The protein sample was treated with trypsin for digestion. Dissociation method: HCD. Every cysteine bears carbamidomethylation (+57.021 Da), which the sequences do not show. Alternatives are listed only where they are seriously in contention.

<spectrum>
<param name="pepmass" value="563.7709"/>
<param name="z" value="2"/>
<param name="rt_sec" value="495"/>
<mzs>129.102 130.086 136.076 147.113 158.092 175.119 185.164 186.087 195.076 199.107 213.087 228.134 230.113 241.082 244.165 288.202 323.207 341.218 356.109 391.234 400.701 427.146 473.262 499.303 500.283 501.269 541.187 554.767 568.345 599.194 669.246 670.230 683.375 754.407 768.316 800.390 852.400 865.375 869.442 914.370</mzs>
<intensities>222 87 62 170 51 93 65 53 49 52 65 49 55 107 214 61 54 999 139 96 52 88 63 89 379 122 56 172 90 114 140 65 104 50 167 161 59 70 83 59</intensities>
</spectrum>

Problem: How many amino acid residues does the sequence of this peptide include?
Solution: Residue count: 11.

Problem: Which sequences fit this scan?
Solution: QEDAN(deam)GAVPPK
Certainty: 0.99

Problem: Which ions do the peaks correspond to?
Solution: 129.10 [y1-H2O], 130.09 [y1-NH3], 147.11 [y1], 228.13 [int(GAV)], 230.11 [a2], 241.08 [b2-NH3], 244.17 [y2], 323.21 [y3-H2O], 341.22 [y3], 356.11 [b3-NH3], 427.15 [b4-NH3], 541.19 [b5-H2O], 554.77 [precursor-H2O²⁺], 568.35 [y6], 599.19 [b6-NH3], 669.25 [b7-H2O], 670.23 [b7-NH3], 683.38 [y7], 754.41 [y8], 768.32 [b8-H2O], 865.38 [b9-H2O], 869.44 [y9]

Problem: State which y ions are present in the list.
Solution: y1, y2, y3, y6, y7, y8 and y9.

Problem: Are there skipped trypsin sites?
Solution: There are none.